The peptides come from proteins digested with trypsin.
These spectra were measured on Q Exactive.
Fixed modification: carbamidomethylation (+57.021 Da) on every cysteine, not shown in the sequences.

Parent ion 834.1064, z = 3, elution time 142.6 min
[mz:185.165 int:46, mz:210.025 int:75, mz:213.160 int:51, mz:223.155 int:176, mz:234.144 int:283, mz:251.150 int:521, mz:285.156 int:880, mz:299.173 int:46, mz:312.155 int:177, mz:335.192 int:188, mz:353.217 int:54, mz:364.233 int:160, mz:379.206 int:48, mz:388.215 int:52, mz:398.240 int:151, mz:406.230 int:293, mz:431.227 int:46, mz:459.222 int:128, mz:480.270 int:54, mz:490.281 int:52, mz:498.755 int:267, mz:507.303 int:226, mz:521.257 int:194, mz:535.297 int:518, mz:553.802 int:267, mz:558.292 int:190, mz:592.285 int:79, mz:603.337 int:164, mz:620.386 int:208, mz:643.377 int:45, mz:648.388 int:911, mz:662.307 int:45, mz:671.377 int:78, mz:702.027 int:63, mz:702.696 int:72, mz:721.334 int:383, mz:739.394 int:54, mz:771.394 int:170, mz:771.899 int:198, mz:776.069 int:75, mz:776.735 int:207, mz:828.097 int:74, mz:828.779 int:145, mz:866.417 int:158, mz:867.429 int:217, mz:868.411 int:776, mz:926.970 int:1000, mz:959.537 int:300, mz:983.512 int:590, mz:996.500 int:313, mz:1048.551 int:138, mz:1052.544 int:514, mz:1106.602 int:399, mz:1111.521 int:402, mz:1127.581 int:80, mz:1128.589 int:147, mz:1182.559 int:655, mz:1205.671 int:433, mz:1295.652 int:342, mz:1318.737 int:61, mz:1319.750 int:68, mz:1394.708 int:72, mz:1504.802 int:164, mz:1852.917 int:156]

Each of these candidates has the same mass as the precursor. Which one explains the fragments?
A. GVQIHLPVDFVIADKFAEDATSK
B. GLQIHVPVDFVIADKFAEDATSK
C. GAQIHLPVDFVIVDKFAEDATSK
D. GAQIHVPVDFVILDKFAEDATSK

A, sequence GVQIHLPVDFVIADKFAEDATSK. A count of matched b and y ions gives 28 for A, 25 for B, 10 for C and 10 for D.

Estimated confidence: near certain, 99%
Identified fragments:
| m/z | ion |
|---|---|
| 234.14 | y2+ |
| 335.19 | y3+ |
| 406.23 | y4+ |
| 521.26 | y5+ |
| 721.33 | y7+ |
| 868.41 | y8+ |
| 996.50 | y9+ |
| 498.76 | y9++ |
| 1111.52 | y10+ |
| 1182.56 | y11+ |
| 1295.65 | y12+ |
| 1394.71 | y13+ |
| 771.39 | y14++ |
| 1852.92 | y17+ |
| 926.97 | y17++ |
| 983.51 | y18++ |
| 739.39 | y20+++ |
| 285.16 | b3+ |
| 398.24 | b4+ |
| 535.30 | b5+ |
| 648.39 | b6+ |
| 959.54 | b9+ |
| 480.27 | b9++ |
| 1106.60 | b10+ |
| 553.80 | b10++ |
| 1205.67 | b11+ |
| 603.34 | b11++ |
| 1318.74 | b12+ |
| 1504.80 | b14+ |
| 388.22 | y4-H2O+ |
| 507.30 | a5+ |
| 620.39 | a6+ |
| 828.10 | p-H2O+++ |
| 185.17 | internal-VI-CO |
| 213.16 | internal-VI |
| 223.16 | internal-IH-CO |
| 251.15 | internal-IH |
| 312.16 | internal-PVD |
| 364.23 | internal-IHL |
| 379.21 | internal-QIH |
| 459.22 | internal-PVDF |
| 558.29 | internal-PVDFV |
| 671.38 | internal-PVDFVI |
| 771.90 | y14++ isotope |
| 1319.75 | b12+ isotope |